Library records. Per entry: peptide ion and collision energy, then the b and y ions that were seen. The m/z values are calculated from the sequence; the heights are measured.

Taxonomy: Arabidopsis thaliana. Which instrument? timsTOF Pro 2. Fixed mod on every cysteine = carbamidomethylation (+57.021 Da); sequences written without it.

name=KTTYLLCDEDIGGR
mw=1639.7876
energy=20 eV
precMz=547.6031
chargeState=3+
MZ;INTENSITY;annotation
289.16;694;y3
402.25;744;y4
461.19;999;y8++
494.26;656;b4
517.27;445;y5
517.73;834;y9++
607.34;706;b5
646.32;299;y6
706.33;840;y12++
720.43;687;b6
761.34;369;y7
//

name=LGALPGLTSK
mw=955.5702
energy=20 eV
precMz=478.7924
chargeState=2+
MZ;INTENSITY;annotation
242.15;313;b3
355.23;373;b4
505.30;393;y5
602.35;999;y6
715.43;417;y7
786.47;473;y8
843.49;541;y9
//

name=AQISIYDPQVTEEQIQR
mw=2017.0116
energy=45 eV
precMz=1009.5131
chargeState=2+
MZ;INTENSITY;annotation
313.19;742;b3
400.22;999;b4
513.30;614;b5
544.32;904;y4
676.37;661;b6
791.39;67;b7
802.41;688;y6
903.45;526;y7
1115.57;142;b10
1227.63;716;y10
1342.66;628;y11
1505.72;175;y12
//

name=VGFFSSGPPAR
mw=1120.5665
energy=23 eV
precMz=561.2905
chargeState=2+
MZ;INTENSITY;annotation
304.17;389;b3
497.28;749;y5
538.27;999;b5
584.32;560;y6
671.35;444;y7
818.42;50;y8
1022.51;333;y10
//

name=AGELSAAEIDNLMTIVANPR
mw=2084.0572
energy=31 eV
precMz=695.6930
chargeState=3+
MZ;INTENSITY;annotation
272.17;999;y2
386.21;518;y3
457.25;574;y4
458.22;506;b5
529.26;641;b6
556.32;894;y5
600.30;450;b7
669.40;709;y6
770.45;555;y7
842.43;691;b9
901.49;426;y8
957.45;611;b10
1014.58;586;y9
1071.50;635;b11
1184.58;450;b12
1243.65;481;y11
//

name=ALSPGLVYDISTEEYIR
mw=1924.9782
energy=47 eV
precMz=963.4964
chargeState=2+
MZ;INTENSITY;annotation
451.27;999;y3
539.32;639;b6
638.39;719;b7
709.35;543;y5
810.40;583;y6
897.43;471;y7
1010.52;112;y8
1125.54;647;y9
1288.61;599;y10
1387.67;431;y11
//

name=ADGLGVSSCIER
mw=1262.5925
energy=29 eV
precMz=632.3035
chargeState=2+
MZ;INTENSITY;annotation
417.25;342;y3
513.27;274;b6
664.31;334;y5
751.34;999;y6
907.43;447;y8
1077.54;306;y10
//

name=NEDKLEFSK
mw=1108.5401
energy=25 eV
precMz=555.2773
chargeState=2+
MZ;INTENSITY;annotation
234.14;999;y2
510.26;728;y4
623.34;974;y5
729.34;525;b6
751.43;847;y6
866.46;948;y7
876.41;542;b7
963.44;550;b8
//

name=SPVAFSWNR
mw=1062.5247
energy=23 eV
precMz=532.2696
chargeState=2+
MZ;INTENSITY;annotation
355.20;999;b4
475.24;406;y3
562.27;914;y4
589.30;821;b6
709.34;855;y5
780.38;728;y6
879.45;694;y7
//

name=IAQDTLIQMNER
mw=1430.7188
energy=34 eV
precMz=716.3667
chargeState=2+
MZ;INTENSITY;annotation
418.20;578;y3
529.26;265;b5
549.24;659;y4
642.35;999;b6
677.30;572;y5
755.43;351;b7
790.39;594;y6
903.47;351;y7
1004.52;292;y8
1119.55;248;y9
1247.60;319;y10
//

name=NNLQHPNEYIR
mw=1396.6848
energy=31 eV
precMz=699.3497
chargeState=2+
MZ;INTENSITY;annotation
342.18;798;b3
470.24;69;b4
580.31;396;y4
607.29;396;b5
694.35;302;y5
791.40;572;y6
928.46;999;y7
1056.52;383;y8
//

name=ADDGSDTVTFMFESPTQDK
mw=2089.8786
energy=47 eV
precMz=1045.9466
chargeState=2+
MZ;INTENSITY;annotation
262.14;229;y2
302.10;294;b3
390.20;221;y3
446.15;326;b5
491.25;458;y4
561.18;431;b6
588.30;641;y5
662.23;999;b7
675.33;620;y6
761.29;704;b8
804.37;423;y7
862.34;410;b9
951.44;394;y8
1009.41;255;b10
1082.48;213;y9
1140.45;126;b11
1229.55;531;y10
1287.52;174;b12
1330.60;402;y11
1416.56;124;b13
1429.67;89;y12
1530.71;226;y13
1645.74;179;y14
//